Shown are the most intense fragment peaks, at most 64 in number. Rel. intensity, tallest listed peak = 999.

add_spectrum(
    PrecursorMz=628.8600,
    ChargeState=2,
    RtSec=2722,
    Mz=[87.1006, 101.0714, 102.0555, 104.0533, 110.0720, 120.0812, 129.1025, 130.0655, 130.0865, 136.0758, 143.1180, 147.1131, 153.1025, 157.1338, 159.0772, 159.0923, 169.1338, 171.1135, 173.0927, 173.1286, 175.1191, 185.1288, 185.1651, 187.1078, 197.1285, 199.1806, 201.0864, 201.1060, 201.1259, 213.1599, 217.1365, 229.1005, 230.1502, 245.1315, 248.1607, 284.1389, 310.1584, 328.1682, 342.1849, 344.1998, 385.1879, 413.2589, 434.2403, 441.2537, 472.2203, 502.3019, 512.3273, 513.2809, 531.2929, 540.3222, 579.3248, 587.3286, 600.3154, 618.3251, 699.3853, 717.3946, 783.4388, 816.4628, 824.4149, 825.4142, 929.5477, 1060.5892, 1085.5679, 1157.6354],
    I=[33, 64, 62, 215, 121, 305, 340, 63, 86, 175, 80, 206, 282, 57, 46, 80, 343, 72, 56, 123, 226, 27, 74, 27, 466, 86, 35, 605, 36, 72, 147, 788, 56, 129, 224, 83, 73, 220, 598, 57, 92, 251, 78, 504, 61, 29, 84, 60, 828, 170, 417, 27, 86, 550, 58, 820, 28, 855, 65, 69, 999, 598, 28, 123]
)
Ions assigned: 147.1131 is y_1, 248.1607 is y_2, 434.2403 is y_3, 531.2929 is y_4, 618.3251 is y_5, 717.3946 is y_6, 816.4628 is y_7, 929.5477 is y_8, 1060.5892 is y_9, 1157.6354 is y_10, 579.3248 is y_10^2, 197.1285 is b_2, 328.1682 is b_3, 441.2537 is b_4, 540.3222 is b_5, 129.1025 is y_1-H2O, 130.0865 is y_1-NH3, 230.1502 is y_2-H2O, 513.2809 is y_4-H2O, 600.3154 is y_5-H2O, 699.3853 is y_6-H2O, 310.1584 is b_3-H2O, 169.1338 is a_2, 413.2589 is a_4, 512.3273 is a_5, 185.1651 is LV-CO internal, 187.1078 is VS internal, 201.1060 is PM-CO internal, 213.1599 is LV internal, 217.1365 is ML-CO internal, 229.1005 is PM internal, 245.1315 is ML internal, 284.1389 is PW internal, 342.1849 is PML internal, 344.1998 is MLV internal, 385.1879 is PWT internal, 472.2203 is SPWT internal, 104.0533 is imm. M, 159.0923 is imm. W
Proposed sequence: VPMLVVSPWTK - 99%
Formula: C60H97N13O14S
Theoretical neutral mass: 1255.6999 Da
Precursor error: +4.4 ppm
Share of listed intensity explained: 84%
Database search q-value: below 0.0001
Observed mass: 1255.705 Da
Order not fixed by the main ion series: none

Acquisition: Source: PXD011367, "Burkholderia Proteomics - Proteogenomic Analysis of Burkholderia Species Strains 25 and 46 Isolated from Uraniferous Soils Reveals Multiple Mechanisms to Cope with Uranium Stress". This sample is of Burkholderia sp. H5.7(2011) origin. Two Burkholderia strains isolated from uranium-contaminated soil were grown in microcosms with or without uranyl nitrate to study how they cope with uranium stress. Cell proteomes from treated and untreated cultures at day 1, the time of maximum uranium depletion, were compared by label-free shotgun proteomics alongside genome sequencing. Sample conditions: strain: SRS-46; genome: SAMN08567954; material: cells; treatment: untreated (no uranium); dose: 0 µM uranium; time: 1 day; medium: 4 M medium with 0.04% yeast extract. The proteins had been digested by trypsin. Measurements were performed with Q Exactive as the instrument.